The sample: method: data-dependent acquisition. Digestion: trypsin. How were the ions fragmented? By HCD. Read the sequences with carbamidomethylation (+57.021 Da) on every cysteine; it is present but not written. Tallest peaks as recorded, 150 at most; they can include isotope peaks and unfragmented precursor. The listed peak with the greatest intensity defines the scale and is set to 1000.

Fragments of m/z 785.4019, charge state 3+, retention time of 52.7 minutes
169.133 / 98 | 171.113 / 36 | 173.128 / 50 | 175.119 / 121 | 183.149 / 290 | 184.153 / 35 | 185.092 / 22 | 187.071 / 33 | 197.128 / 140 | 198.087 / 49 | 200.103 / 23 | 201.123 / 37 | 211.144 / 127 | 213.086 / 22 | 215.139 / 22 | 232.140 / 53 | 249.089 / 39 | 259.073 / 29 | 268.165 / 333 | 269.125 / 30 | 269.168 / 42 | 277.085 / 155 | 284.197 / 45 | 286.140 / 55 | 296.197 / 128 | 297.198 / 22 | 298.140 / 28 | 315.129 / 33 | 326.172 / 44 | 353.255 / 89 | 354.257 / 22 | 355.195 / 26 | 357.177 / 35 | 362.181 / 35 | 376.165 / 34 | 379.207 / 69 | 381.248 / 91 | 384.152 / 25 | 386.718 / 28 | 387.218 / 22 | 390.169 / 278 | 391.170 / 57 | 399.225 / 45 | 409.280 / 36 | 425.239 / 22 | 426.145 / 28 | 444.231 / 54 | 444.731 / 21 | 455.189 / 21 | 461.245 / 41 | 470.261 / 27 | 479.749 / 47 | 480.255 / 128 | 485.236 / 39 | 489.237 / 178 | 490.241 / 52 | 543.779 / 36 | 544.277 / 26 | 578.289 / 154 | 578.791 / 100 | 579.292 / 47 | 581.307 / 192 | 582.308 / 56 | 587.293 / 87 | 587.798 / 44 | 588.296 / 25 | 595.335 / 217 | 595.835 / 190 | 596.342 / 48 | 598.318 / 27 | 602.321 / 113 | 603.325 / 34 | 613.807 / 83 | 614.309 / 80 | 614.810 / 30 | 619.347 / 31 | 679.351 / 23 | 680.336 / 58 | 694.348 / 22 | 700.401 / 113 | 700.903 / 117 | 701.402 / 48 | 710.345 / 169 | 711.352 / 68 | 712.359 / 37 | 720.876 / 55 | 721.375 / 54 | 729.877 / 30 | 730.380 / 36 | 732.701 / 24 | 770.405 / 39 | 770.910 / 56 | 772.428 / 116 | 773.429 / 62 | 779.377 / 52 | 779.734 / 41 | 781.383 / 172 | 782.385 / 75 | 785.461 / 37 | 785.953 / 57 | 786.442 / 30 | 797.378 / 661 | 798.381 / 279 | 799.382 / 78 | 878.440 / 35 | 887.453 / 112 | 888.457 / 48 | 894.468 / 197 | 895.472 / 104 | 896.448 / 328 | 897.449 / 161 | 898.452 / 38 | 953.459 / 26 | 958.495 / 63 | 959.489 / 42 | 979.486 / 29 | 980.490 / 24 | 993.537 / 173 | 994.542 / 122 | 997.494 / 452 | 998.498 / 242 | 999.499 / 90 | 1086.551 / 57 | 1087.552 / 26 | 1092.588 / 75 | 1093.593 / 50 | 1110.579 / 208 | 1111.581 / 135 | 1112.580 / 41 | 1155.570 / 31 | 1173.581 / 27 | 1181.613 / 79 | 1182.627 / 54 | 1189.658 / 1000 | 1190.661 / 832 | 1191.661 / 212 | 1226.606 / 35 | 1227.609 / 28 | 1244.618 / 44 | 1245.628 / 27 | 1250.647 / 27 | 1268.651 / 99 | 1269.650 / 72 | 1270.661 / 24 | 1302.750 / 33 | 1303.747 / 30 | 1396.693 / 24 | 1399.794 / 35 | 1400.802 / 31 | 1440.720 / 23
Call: M[+15.9949]ELVLK[+42.0106]DAQSALTVSETTFGR
How sure: 99%
Modifications: oxidation on M1 and acetylation on K6; Explained intensity: 56%; Stretches of unproven order: M1-E2
Annotated peaks: 175.119 y1 | 232.140 y2 | 379.207 y3 | 480.255 y4 | 581.307 y5 | 710.345 y6 | 797.378 y7 | 896.448 y8 | 997.494 y9 | 1110.579 y10 | 1181.613 y11 | 1268.651 y12 | 277.085 b2 | 390.169 b3 | 489.237 b4 | 602.321 b5 | 772.428 b6 | 386.718 b6 2+ | 887.453 b7 | 444.231 b7 2+ | 958.495 b8 | 479.749 b8 2+ | 1086.551 b9 | 543.779 b9 2+ | 1173.581 b10 | 587.293 b10 2+ | 1244.618 b11 | 679.351 b12 2+ | 729.877 b13 2+ | 878.440 y8-H2O | 979.486 y9-H2O | 1250.647 y12-H2O | 213.086 b2-CH4SO | 259.073 b2-H2O | 326.172 b3-CH4SO | 425.239 b4-CH4SO | 1155.570 b10-H2O | 578.289 b10-H2O 2+ | 1226.606 b11-H2O | 613.807 b11-H2O 2+ | 720.876 b13-H2O 2+ | 770.405 b14-H2O 2+ | 249.089 a2 | 461.245 a4 | 173.128 int. TV-CO | 187.071 int. DA | 197.128 int. LT-H2O | 200.103 int. AQ | 201.123 int. TV | 215.139 int. LT | 284.197 int. LK[+42.0106] | 286.140 int. K[+42.0106]D | 315.129 int. DAQ | 357.177 int. K[+42.0106]DA | 399.225 int. LK[+42.0106]D | 470.261 int. LK[+42.0106]DA | 485.236 int. K[+42.0106]DAQ | 387.218 b6 2+ isotope | 391.170 b3 isotope | 444.731 b7 2+ isotope | 490.241 b4 isotope | 544.277 b9 2+ isotope | 578.791 b10-H2O 2+ isotope | 579.292 b10-H2O 2+ 2nd isotope | 582.308 y5 isotope | 587.798 b10 2+ isotope | 588.296 b10 2+ 2nd isotope | 603.325 b5 isotope | 614.309 b11-H2O 2+ isotope | 614.810 b11-H2O 2+ 2nd isotope | 711.352 y6 isotope | 712.359 y6 2nd isotope | 721.375 b13-H2O 2+ isotope | 730.380 b13 2+ isotope | 770.910 b14-H2O 2+ isotope | 773.429 b6 isotope | 798.381 y7 isotope | 799.382 y7 2nd isotope | 888.457 b7 isotope | 897.449 y8 isotope | 898.452 y8 2nd isotope | 980.490 y9-H2O isotope | 998.498 y9 isotope | 999.499 y9 2nd isotope | 1087.552 b9 isotope | 1111.581 y10 isotope | 1112.580 y10 2nd isotope | 1182.627 y11 isotope | 1227.609 b11-H2O isotope | 1245.628 b11 isotope | 1269.650 y12 isotope | 1270.661 y12 2nd isotope